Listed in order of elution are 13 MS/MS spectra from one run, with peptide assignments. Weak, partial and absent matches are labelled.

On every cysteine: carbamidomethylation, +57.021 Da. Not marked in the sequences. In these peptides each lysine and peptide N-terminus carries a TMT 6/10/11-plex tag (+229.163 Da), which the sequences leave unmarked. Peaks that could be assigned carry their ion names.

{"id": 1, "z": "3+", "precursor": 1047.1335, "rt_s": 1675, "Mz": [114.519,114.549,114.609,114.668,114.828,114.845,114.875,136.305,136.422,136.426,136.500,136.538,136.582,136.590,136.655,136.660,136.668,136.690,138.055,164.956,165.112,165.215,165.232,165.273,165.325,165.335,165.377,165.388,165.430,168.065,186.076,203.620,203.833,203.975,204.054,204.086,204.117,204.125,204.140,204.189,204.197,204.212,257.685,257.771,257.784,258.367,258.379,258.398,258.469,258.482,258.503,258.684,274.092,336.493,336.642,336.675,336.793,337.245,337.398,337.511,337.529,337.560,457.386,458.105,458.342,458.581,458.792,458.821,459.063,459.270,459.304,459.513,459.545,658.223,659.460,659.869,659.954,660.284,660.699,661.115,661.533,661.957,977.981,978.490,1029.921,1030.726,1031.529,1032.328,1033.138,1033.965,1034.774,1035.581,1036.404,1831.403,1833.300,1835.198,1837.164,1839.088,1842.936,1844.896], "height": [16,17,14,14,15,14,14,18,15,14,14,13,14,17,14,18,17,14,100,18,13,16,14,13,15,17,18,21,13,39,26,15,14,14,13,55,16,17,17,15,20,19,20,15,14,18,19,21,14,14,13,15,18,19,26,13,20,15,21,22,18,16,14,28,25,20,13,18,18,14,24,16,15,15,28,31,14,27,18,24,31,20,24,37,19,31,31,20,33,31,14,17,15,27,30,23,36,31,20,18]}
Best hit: unknown
Measured neutral mass: 3138.379 Da

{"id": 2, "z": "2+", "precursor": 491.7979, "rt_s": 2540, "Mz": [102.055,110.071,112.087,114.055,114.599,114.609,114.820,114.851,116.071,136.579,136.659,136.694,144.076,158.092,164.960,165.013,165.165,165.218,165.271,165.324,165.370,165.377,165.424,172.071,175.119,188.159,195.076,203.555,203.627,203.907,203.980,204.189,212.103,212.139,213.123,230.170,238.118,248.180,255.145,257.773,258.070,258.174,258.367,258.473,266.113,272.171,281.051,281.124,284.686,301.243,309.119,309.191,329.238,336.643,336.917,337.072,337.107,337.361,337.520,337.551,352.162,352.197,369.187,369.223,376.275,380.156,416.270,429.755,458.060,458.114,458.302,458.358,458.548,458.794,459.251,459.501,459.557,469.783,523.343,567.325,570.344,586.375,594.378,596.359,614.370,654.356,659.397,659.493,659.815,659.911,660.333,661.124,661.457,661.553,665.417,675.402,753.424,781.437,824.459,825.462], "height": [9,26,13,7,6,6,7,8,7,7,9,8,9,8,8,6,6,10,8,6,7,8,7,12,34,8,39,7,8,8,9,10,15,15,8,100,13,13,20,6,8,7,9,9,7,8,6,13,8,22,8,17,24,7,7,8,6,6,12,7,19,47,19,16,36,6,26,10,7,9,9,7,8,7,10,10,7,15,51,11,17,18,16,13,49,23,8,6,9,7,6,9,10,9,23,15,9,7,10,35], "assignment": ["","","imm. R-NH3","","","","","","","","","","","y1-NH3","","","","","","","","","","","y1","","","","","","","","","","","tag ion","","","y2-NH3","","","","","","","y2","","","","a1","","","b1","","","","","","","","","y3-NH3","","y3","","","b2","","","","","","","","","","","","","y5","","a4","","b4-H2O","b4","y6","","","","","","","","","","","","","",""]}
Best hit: VSPTPPR, leaning
Measured neutral mass: 981.581 Da

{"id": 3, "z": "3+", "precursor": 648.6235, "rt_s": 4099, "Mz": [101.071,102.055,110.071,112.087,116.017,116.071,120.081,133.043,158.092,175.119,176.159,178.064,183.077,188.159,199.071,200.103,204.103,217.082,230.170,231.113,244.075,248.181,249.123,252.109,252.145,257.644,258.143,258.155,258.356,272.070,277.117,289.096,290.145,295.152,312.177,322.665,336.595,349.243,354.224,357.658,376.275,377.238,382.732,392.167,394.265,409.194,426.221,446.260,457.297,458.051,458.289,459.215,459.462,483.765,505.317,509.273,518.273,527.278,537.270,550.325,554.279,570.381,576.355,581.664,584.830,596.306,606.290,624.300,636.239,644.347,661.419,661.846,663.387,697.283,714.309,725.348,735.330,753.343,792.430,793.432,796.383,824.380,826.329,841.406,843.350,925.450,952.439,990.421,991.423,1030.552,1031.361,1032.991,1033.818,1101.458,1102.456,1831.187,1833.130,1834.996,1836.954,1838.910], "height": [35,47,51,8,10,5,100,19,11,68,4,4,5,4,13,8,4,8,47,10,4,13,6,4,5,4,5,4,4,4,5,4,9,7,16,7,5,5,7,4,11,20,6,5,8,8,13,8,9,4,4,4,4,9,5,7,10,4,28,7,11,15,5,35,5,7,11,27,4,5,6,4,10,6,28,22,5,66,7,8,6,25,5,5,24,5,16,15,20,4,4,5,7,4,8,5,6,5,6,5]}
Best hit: unidentified
Measured neutral mass: 1942.849 Da

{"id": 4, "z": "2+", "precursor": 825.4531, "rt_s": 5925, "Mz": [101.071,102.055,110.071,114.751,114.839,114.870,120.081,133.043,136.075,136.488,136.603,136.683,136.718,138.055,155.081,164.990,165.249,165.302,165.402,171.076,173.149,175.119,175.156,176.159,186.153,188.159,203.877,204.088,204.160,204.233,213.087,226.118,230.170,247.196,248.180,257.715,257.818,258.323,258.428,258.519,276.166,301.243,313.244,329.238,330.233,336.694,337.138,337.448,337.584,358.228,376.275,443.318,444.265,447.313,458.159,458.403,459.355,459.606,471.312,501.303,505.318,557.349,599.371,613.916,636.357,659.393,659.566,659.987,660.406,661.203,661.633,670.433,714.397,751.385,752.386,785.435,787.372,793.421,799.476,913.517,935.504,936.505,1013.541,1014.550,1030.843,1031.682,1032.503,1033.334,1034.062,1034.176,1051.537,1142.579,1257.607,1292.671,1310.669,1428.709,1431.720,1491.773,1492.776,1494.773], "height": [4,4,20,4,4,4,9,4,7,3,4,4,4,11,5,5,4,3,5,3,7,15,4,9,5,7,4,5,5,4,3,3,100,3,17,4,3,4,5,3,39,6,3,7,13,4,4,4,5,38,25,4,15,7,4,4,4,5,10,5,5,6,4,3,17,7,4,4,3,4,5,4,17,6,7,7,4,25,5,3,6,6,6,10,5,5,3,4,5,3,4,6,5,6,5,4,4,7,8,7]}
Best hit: no reliable match
Measured neutral mass: 1648.892 Da

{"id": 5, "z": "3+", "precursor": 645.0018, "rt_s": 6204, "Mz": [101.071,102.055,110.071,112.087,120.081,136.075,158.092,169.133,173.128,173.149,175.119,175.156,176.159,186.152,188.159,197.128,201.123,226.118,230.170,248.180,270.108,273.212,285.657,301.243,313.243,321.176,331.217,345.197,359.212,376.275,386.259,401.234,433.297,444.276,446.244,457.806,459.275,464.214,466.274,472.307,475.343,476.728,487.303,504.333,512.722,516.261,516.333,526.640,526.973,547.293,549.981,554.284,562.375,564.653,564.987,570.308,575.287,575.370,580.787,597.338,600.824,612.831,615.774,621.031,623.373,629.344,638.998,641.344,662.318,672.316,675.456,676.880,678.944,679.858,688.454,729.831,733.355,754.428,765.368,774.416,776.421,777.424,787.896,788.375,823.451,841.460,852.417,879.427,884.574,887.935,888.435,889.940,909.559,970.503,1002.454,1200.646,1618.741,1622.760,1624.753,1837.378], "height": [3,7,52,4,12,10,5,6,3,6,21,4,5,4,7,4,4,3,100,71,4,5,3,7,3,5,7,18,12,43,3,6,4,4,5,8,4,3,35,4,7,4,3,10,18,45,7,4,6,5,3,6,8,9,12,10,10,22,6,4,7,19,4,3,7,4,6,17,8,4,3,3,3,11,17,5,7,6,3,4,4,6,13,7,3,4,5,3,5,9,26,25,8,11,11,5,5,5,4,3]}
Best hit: not identified
Measured neutral mass: 1931.984 Da

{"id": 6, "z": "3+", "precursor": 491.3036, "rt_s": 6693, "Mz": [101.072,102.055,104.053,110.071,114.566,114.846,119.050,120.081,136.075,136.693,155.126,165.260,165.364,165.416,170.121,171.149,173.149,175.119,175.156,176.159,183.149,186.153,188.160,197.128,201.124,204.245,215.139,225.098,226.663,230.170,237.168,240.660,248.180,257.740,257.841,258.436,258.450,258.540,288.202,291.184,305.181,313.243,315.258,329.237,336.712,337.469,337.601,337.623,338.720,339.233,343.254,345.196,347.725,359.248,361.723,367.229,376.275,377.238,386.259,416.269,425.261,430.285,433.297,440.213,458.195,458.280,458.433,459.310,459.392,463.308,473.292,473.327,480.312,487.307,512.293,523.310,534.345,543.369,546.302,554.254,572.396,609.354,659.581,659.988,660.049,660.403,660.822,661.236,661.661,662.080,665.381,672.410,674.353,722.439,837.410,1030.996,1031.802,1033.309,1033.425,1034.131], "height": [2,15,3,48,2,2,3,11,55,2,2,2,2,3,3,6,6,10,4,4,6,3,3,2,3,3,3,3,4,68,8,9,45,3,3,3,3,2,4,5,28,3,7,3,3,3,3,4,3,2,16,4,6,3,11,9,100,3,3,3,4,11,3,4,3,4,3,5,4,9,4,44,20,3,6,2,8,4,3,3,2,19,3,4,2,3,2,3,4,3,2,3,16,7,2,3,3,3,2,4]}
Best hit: no confident match
Measured neutral mass: 1470.889 Da

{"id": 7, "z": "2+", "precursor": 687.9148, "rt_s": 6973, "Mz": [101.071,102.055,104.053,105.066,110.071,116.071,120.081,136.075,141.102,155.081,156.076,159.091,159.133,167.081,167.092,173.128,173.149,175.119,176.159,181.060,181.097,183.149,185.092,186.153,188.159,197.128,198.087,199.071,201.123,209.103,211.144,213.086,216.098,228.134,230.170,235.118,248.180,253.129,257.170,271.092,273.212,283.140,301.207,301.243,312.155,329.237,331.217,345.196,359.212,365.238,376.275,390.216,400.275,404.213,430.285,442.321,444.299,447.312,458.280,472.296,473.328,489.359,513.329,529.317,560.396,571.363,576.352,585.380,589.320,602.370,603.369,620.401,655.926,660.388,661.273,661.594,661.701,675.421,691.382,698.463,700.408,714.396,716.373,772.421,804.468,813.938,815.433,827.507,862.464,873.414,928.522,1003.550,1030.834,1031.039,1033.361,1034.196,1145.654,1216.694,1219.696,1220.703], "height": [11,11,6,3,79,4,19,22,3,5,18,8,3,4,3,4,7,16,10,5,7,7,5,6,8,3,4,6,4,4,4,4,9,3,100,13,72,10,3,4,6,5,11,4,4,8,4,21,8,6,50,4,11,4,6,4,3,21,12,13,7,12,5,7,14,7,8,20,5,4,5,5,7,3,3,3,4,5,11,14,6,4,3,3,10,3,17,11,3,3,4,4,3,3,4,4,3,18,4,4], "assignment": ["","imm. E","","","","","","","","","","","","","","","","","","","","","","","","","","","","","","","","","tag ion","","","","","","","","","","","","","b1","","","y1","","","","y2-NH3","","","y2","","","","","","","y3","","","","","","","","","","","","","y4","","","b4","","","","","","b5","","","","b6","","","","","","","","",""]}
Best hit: DELLDIAK, leaning
Measured neutral mass: 1373.815 Da

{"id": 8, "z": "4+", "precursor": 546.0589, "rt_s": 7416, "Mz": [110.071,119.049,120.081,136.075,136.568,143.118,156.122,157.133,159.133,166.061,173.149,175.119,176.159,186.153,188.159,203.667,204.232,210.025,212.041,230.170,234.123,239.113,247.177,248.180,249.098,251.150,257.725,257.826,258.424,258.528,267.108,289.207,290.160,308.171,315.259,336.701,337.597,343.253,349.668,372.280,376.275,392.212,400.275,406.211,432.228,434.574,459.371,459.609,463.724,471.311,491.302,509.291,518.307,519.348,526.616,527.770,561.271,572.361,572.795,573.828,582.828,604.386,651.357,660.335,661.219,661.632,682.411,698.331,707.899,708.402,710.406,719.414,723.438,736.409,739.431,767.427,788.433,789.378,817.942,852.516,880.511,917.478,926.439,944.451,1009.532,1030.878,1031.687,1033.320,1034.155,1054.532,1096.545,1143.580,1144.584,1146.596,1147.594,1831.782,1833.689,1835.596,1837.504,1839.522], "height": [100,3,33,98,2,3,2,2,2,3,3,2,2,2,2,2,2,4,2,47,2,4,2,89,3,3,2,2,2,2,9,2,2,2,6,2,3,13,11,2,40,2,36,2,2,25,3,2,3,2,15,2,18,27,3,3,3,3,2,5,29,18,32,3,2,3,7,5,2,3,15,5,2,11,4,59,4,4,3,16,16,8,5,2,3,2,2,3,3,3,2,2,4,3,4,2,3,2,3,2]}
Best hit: no confident match
Measured neutral mass: 2180.206 Da

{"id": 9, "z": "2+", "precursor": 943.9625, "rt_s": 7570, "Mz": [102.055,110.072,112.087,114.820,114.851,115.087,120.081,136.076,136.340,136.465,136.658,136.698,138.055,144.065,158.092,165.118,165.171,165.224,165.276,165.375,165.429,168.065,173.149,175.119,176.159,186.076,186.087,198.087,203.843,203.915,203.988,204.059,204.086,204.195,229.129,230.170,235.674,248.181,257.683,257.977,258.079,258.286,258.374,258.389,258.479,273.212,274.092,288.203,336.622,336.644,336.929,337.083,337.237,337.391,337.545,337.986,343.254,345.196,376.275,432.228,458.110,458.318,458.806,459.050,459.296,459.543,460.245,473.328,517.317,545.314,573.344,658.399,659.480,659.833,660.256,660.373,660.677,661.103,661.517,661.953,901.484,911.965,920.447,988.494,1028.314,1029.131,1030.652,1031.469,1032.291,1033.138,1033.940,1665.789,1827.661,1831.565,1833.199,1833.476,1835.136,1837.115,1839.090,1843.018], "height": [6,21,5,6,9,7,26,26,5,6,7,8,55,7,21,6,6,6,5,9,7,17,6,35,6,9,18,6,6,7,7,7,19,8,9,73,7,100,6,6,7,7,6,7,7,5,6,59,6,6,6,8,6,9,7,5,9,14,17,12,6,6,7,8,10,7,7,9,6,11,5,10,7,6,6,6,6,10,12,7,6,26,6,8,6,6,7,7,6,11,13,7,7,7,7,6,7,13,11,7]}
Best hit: no reliable match
Measured neutral mass: 1885.910 Da

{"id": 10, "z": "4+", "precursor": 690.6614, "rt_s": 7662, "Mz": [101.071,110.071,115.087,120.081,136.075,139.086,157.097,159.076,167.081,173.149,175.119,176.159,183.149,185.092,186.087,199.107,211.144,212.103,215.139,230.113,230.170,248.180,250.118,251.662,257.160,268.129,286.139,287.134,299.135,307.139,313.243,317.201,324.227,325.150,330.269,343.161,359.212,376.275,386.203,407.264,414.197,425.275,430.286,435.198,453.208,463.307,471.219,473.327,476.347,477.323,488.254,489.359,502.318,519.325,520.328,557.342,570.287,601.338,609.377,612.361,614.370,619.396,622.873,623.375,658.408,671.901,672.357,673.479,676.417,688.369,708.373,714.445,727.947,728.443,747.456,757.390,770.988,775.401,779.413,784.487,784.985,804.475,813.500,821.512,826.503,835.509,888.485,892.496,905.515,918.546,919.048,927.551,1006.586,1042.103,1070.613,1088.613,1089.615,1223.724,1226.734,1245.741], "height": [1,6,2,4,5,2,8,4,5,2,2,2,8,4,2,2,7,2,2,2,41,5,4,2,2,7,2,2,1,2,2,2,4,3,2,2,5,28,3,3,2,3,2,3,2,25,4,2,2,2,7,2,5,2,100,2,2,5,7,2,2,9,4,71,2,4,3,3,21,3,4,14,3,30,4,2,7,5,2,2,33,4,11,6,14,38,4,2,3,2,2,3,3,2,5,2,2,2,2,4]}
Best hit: unassigned
Measured neutral mass: 2758.616 Da

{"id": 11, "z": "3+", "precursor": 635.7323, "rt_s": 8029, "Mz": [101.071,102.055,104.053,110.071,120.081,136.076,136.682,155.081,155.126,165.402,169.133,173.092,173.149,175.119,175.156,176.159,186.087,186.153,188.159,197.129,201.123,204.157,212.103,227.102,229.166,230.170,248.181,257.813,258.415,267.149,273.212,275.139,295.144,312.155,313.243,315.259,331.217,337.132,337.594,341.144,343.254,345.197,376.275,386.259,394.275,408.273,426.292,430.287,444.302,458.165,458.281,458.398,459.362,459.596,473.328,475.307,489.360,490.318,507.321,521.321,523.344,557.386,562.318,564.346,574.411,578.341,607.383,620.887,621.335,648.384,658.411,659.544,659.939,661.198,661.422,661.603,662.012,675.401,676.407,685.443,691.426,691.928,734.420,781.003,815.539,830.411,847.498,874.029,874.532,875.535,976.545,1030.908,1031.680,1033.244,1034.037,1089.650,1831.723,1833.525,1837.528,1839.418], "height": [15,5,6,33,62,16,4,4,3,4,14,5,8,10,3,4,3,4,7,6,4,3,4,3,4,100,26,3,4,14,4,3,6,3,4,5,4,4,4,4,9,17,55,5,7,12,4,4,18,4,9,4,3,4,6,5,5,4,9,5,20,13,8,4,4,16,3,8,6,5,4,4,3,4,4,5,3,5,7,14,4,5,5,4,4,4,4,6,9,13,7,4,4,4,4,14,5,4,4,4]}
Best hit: unassigned
Measured neutral mass: 1904.175 Da

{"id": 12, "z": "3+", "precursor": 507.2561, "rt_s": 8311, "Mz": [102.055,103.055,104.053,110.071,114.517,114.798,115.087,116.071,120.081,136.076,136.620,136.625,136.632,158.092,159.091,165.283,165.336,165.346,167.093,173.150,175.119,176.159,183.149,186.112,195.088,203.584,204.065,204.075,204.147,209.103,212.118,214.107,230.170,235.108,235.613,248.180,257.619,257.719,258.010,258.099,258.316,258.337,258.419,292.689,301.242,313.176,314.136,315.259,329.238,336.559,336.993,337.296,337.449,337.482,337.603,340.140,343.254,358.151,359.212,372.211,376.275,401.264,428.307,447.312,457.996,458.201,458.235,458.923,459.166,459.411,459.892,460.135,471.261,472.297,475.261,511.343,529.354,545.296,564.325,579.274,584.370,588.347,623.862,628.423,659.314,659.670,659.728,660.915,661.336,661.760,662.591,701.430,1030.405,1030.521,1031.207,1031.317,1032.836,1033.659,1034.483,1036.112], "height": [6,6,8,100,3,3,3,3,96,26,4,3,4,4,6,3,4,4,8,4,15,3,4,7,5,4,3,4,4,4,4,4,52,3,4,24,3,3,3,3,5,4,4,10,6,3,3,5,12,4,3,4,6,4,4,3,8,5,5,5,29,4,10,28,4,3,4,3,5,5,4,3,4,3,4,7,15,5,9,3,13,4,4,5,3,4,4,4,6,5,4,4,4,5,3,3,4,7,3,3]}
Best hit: not identified
Measured neutral mass: 1518.746 Da

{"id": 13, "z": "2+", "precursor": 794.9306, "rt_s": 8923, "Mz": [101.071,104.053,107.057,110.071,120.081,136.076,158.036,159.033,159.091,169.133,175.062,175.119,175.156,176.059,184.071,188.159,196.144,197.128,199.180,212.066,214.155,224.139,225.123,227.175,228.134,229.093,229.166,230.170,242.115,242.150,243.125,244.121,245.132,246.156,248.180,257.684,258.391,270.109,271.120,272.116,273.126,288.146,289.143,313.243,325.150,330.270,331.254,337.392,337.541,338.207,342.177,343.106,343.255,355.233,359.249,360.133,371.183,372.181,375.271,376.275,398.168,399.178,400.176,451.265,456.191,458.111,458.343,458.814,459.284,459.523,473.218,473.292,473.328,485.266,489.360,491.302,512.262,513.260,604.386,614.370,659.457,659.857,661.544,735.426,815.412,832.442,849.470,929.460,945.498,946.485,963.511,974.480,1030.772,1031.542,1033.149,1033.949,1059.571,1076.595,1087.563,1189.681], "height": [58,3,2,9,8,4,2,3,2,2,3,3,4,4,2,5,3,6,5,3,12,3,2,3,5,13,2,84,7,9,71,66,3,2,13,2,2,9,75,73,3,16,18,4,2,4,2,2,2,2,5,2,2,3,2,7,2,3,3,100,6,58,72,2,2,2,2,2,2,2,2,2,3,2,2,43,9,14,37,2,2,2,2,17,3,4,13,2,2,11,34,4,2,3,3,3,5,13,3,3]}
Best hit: none found
Measured neutral mass: 1587.847 Da

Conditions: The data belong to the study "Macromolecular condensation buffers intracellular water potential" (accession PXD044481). Source species: Mus musculus. Recorded for this sample: material: primary lung fibroblasts; tmt channels: control, hypoosmotic, hyperosmotic, low temperature, high temperature (duplicates) mixed in one run. Digestion enzyme: trypsin. The spectra come from Q Exactive, and fragmentation was by HCD.